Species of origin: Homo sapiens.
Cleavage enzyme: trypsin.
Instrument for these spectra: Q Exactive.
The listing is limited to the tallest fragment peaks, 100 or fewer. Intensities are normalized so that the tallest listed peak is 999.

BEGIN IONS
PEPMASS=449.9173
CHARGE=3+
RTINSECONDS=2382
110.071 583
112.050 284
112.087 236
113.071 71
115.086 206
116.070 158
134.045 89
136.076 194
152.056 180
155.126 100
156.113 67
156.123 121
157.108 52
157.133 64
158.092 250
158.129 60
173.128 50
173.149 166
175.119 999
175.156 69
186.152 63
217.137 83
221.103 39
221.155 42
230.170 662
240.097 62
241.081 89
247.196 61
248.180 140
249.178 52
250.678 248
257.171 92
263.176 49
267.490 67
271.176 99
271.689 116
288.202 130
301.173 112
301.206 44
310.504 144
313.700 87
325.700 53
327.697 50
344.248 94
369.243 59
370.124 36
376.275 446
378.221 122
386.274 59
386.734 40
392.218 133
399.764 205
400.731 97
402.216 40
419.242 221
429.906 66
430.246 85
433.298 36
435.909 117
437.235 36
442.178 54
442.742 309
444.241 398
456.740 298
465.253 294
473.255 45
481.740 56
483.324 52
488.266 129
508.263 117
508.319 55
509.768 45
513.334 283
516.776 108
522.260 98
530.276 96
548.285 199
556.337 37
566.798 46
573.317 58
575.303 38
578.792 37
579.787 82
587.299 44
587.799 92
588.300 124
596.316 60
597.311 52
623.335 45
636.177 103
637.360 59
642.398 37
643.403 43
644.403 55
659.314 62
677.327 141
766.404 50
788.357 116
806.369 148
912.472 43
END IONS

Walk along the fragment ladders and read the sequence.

At charge 3+, a precursor m/z of 449.9173 gives a neutral mass of 1346.730 Da.

Take water plus a proton (19.018) as the start and read the y series from the C-terminus:
y1 175.119: +156.101 = R
y2 288.202: +113.083 = L/I
y3 419.242: +131.040 = M
y4 548.285: +129.043 = E
y5 677.327: +129.042 = E
y6 806.369: +129.042 = E
Last y -> MH+ (whole peptide): 541.37 = perhaps R + R, after taking off the terminal +229.16

From these steps alone: [gap 541.37]EEEMLR. L is written for L/I.

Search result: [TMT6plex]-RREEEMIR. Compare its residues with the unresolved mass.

- [TMT6plex]-RR: calculated 541.365, observed 541.37
Peptide mass: 1346.729 Da (calculated).

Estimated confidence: 99%
Fragment matches: 112.09: Imm-R-NH3, 157.11: y1-H2O+, 158.09: y1-NH3+, 175.12: y1+, 230.17: tag ion, 263.18: b2-NH3++, 271.18: y2-NH3+, 271.69: b2++, 288.20: y2+, 327.70: b3-NH3++, 386.27: b1+, 392.22: b4-NH3++, 400.73: b4++, 402.22: y3-NH3+, 419.24: y3+, 444.24: precursor-NH3+++, 456.74: b5-NH3++, 465.25: b5++, 481.74: y7++, 522.26: b6-NH3++, 530.28: y4-H2O+, 548.29: y4+, 659.31: y5-H2O+, 677.33: y5+, 788.36: y6-H2O+, 806.37: y6+, 912.47: b5-NH3+